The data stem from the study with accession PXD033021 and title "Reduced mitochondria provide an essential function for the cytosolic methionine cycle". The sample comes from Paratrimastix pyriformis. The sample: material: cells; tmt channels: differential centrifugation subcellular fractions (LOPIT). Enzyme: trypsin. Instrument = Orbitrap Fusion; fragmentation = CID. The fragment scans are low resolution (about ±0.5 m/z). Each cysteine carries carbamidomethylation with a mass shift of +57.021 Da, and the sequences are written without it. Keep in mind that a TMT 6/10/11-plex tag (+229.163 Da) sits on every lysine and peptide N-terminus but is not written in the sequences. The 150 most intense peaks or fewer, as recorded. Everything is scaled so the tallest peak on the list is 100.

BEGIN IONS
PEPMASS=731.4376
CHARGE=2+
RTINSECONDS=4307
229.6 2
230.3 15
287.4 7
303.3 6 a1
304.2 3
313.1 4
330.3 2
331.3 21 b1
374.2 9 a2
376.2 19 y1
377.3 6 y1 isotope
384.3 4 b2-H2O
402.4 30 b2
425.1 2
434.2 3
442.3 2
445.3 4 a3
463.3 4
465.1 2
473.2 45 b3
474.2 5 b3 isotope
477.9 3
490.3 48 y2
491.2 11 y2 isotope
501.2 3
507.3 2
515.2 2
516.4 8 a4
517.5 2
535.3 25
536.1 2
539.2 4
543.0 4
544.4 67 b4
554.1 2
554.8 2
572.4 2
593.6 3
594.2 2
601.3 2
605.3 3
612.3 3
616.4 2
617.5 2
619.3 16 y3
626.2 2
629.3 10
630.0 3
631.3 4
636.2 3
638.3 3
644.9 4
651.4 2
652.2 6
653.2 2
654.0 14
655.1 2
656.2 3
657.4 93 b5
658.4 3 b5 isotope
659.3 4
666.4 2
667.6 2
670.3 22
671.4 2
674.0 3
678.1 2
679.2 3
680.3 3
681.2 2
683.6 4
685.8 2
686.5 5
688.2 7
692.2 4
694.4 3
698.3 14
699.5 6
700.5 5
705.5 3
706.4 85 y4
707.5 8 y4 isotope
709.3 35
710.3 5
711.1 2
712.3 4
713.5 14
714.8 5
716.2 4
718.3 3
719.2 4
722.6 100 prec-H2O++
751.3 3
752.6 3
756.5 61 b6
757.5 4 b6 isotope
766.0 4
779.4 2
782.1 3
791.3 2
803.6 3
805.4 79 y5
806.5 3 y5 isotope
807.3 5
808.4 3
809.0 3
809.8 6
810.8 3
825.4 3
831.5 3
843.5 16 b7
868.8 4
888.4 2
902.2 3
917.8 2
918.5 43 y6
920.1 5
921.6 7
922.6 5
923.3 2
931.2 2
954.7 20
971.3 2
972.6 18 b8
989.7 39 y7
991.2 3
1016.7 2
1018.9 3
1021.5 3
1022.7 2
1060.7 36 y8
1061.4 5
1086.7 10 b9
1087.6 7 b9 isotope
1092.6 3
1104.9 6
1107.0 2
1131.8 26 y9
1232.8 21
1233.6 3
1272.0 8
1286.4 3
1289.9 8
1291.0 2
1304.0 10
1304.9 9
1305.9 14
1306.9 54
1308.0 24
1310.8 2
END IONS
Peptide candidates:
* TAAAIVSENK | 0.99
Mods: only the fixed ones | Bond coverage: 9 of 9 | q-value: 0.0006 | Source protein: Histidine ammonia-lyase (PAPYR_117, A0ABQ8UWS1) | Location: 387-396 | Taxon: Paratrimastix pyriformis | Peptide ends: one end was not made by the enzyme | Order not shown by the fragments: none